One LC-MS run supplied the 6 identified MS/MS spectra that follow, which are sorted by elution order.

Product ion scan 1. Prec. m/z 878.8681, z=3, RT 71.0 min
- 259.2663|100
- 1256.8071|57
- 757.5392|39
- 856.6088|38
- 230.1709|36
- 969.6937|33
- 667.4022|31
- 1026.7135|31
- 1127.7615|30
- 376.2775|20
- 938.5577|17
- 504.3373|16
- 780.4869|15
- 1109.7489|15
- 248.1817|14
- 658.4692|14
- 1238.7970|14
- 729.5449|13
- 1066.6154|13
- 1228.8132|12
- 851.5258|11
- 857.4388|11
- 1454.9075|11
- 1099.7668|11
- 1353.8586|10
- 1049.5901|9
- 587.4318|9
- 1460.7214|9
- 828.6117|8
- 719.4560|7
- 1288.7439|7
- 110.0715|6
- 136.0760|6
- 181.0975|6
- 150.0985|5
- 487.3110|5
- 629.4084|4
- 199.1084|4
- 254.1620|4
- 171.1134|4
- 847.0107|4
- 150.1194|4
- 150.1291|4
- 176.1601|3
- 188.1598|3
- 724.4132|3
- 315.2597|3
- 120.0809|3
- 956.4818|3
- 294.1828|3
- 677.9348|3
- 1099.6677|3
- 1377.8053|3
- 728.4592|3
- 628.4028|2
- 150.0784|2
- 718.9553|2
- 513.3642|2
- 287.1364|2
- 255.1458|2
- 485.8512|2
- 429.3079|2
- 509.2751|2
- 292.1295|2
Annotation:
376.2775,y1 +K(tmt)
504.3373,y2 +Q
667.4022,y3 +Y
780.4869,y4 +I
851.5258,y5 +A
938.5577,y6 +S
1066.6154,y7 +Q
1377.8053,y10 +PTI
587.4318,b1 +(tmt)-K(tmt)
658.4692,b2 +A
757.5392,b3 +V
856.6088,b4 +V
969.6937,b5 +L
1026.7135,b6 +G
1127.7615,b7 +T
1256.8071,b8 +E
1353.8586,b9 +P
1454.9075,b10 +T
487.3110,y2-NH3
1049.5901,y7-NH3
1109.7489,b7-H2O
1238.7970,b8-H2O
718.9553,b10-H2O^2
729.5449,a3
828.6117,a4
1099.7668,a7
1228.8132,a8
171.1134,int AV
181.0975,int PT-H2O
199.1084,int PT
287.1364,int QSA
292.1295,int YQ
136.0760,immonium Y
230.1709,cleaved tag
719.4560,b10-H2O^2 isotope
Candidate: (tmt)-K(tmt)AVVLGTEPTIQSAIYQK(tmt) picked at isotope +1 (very high, 99%)
Modifications: a TMT 6/10/11-plex tag on the N-terminus, a TMT 6/10/11-plex tag on K1 and a TMT 6/10/11-plex tag on K18
Calculated monoisotopic mass: 2632.5772 Da
Bond coverage: 17 of 17
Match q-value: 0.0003

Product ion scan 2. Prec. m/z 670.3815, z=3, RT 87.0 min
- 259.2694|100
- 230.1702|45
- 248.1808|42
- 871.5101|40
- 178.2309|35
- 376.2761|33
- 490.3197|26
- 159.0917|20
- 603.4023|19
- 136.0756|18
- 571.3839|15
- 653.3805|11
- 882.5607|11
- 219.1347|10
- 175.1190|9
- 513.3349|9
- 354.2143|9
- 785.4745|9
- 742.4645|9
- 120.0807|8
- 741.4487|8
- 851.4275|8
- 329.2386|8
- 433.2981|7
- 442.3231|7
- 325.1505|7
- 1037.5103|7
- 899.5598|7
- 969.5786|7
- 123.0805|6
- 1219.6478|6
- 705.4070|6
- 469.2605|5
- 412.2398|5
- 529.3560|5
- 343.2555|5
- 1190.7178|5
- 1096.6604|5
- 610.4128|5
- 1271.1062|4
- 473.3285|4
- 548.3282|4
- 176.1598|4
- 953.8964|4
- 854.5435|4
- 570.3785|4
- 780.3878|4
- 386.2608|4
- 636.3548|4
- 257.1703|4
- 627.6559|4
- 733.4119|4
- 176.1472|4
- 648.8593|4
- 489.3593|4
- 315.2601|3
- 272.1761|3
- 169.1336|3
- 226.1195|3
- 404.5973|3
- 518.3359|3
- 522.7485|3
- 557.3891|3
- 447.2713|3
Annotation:
376.2761,y1 +K(tmt)
490.3197,y2 +N
603.4023,y3 +L
329.2386,b1 +(tmt)-V
442.3231,b2 +L
529.3560,b3 +S
742.4645,b6 +VGG
871.5101,b7 +E
1219.6478,b10 +YAN
610.4128,b4-H2O
136.0756,immonium Y
159.0917,immonium W
230.1702,cleaved tag
Candidate: (tmt)-VLSVGGEYANWLNK(tmt) picked at isotope +1 (very high, 99%)
Modifications: a TMT 6/10/11-plex tag on the N-terminus and a TMT 6/10/11-plex tag on K14
Calculated monoisotopic mass: 2007.1195 Da
Bond coverage: 9 of 13
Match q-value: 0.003

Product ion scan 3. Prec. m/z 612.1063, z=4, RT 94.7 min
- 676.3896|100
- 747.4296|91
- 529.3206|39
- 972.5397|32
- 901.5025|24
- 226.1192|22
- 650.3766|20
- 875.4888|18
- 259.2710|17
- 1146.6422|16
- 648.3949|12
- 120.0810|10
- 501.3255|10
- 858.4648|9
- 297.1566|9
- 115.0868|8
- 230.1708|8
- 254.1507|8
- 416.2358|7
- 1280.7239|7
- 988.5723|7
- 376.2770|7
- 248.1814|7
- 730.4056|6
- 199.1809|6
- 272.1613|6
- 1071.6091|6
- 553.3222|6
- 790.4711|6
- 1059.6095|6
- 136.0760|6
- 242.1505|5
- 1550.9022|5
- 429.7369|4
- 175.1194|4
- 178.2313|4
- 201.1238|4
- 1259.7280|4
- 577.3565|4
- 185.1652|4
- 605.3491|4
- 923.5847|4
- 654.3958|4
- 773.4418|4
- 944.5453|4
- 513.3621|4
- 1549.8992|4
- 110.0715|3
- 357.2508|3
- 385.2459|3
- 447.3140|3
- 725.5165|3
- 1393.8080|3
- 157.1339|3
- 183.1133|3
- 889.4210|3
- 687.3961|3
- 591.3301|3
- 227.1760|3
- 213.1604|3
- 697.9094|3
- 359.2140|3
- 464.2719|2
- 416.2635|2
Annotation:
175.1194,y1 +R
416.2635,y3 +IQ
553.3222,y4 +H
650.3766,y5 +P
747.4296,y6 +P
875.4888,y7 +Q
988.5723,y8 +I
1059.6095,y9 +A
1146.6422,y10 +S
1259.7280,y11 +I
359.2140,b1 +(tmt)-E
416.2358,b2 +G
529.3206,b3 +I
676.3896,b4 +F
773.4418,b5 +P
901.5025,b6 +Q
972.5397,b7 +A
1071.6091,b8 +V
730.4056,y6-NH3
858.4648,y7-NH3
429.7369,y7-NH3^2
501.3255,a3
648.3949,a4
944.5453,a7
183.1133,int IS-H2O
185.1652,int VI-CO
199.1809,int II-CO
201.1238,int IS
213.1604,int VI
226.1192,int PQ
227.1760,int II
242.1505,int IQ
254.1507,int ISA-H2O
272.1613,int ISA
297.1566,int PQA
385.2459,int IISA
110.0715,immonium H
120.0810,immonium F
230.1708,cleaved tag
Candidate: (tmt)-EGIFPQAVIISAIQPPHIQR picked at isotope +2 (very high, 99%)
Modifications: a TMT 6/10/11-plex tag on the N-terminus
Calculated monoisotopic mass: 2442.3950 Da
Bond coverage: 18 of 19
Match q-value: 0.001

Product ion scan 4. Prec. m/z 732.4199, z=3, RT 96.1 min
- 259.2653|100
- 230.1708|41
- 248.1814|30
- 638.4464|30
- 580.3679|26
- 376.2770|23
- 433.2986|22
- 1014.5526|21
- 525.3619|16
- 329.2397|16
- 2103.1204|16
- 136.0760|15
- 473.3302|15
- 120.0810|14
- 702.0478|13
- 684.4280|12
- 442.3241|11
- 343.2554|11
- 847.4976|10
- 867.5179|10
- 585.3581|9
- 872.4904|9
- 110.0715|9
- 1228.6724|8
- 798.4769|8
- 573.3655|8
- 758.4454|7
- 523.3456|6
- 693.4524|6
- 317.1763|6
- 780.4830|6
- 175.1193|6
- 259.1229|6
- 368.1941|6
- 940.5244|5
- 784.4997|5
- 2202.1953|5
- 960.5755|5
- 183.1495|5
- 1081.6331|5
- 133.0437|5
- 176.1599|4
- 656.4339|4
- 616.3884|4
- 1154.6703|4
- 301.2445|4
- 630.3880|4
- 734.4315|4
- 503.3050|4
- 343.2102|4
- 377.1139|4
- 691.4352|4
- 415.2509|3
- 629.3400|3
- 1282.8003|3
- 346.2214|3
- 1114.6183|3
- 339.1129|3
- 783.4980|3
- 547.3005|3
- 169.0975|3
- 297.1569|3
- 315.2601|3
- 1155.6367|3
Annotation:
376.2770,y1 +K(tmt)
433.2986,y2 +G
580.3679,y3 +F
693.4524,y4 +L
780.4830,y5 +S
867.5179,y6 +S
329.2397,b1 +(tmt)-V
525.3619,b3 +PV
638.4464,b4 +I
798.4769,b5 +C(cam)
1014.5526,b7 +TD
503.3050,y8-H2O^2
301.2445,a1
377.1139,int C(cam)TD
120.0810,immonium F
133.0437,immonium C(cam)
230.1708,cleaved tag
Candidate: (tmt)-VPVIC(cam)TDVGGVSSLFGK(tmt) picked at isotope +2 (very high, 99%)
Modifications: a TMT 6/10/11-plex tag on the N-terminus, carbamidomethylation on C5 and a TMT 6/10/11-plex tag on K17
Calculated monoisotopic mass: 2192.2281 Da
Bond coverage: 11 of 16
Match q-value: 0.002

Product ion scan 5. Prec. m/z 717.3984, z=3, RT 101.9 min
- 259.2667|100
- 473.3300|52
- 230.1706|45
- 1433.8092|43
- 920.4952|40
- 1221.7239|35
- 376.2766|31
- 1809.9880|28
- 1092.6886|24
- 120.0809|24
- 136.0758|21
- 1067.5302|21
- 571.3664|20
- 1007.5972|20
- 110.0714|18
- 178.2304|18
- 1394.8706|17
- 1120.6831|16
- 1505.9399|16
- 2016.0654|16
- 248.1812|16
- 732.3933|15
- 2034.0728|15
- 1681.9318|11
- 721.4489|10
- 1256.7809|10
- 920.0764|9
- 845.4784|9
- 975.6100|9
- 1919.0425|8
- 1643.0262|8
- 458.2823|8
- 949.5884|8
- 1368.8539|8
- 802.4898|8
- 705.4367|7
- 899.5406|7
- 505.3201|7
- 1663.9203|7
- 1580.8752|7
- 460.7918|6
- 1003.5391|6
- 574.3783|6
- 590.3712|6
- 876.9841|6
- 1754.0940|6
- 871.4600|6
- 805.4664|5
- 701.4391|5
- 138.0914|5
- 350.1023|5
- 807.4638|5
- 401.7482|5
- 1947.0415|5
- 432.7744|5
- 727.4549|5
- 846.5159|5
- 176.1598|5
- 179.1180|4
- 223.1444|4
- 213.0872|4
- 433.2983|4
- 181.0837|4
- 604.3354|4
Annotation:
376.2766,y1 +K(tmt)
473.3300,y2 +P
574.3783,y3 +T
721.4489,y4 +F
458.2823,b2 +(tmt)-ID
571.3664,b3 +L
805.4664,b5 +FS
920.4952,b6 +D
1067.5302,b7 +M(ox)
350.1023,int SDM(ox)
120.0809,immonium F
136.0758,immonium Y
230.1706,cleaved tag
Candidate: (tmt)-IDLFSDM(ox)VYVFTPK(tmt) picked at isotope +1 (very high, 99%)
Modifications: a TMT 6/10/11-plex tag on the N-terminus, oxidation on M7 and a TMT 6/10/11-plex tag on K14
Calculated monoisotopic mass: 2148.1583 Da
Bond coverage: 9 of 13
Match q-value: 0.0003

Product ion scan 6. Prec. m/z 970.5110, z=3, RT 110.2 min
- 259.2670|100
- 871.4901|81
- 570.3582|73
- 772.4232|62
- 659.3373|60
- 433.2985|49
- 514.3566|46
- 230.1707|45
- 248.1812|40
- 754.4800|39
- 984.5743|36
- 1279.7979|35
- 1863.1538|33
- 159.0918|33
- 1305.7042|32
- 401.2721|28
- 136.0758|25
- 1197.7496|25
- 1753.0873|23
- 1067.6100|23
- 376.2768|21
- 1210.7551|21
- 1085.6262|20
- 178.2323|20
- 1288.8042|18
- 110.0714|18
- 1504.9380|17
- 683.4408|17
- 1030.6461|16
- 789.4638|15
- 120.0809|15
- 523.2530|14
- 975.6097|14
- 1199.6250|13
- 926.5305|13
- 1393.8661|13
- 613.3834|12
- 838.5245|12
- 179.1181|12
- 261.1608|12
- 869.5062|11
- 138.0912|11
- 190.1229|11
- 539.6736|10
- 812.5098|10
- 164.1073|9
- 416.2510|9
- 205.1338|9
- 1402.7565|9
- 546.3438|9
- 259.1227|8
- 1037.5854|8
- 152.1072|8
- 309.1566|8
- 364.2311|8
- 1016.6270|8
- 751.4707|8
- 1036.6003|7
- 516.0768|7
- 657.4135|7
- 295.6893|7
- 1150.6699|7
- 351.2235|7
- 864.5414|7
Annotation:
376.2768,y1 +K(tmt)
433.2985,y2 +G
570.3582,y3 +H
683.4408,y4 +L
754.4800,y5 +A
869.5062,y6 +N(deam)
926.5305,y7 +G
1199.6250,y10 +GSE
416.2510,b1 +(tmt)-W
659.3373,b3 +QD
772.4232,b4 +L
871.4901,b5 +V
984.5743,b6 +L
1085.6262,b7 +T
1305.7042,b9 +YG
1067.6100,b7-H2O
110.0714,immonium H
120.0809,immonium F
136.0758,immonium Y
159.0918,immonium W
230.1707,cleaved tag
Candidate: (tmt)-WQDLVLTYGWAFGSEGN(deam)ALHGK(tmt) picked at isotope +1 (high, 90%)
Modifications: a TMT 6/10/11-plex tag on the N-terminus, deamidation on N17 and a TMT 6/10/11-plex tag on K22
Calculated monoisotopic mass: 2907.4961 Da
Bond coverage: 15 of 21

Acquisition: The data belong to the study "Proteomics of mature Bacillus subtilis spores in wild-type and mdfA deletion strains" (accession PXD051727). Organism(s): Bacillus subtilis PY79. Sample details: strain: PY79; material: mature spores; extract: high pH reversed-phase peptide fraction; fraction: 7. Protease for the digest: trypsin. Acquired on Orbitrap Fusion.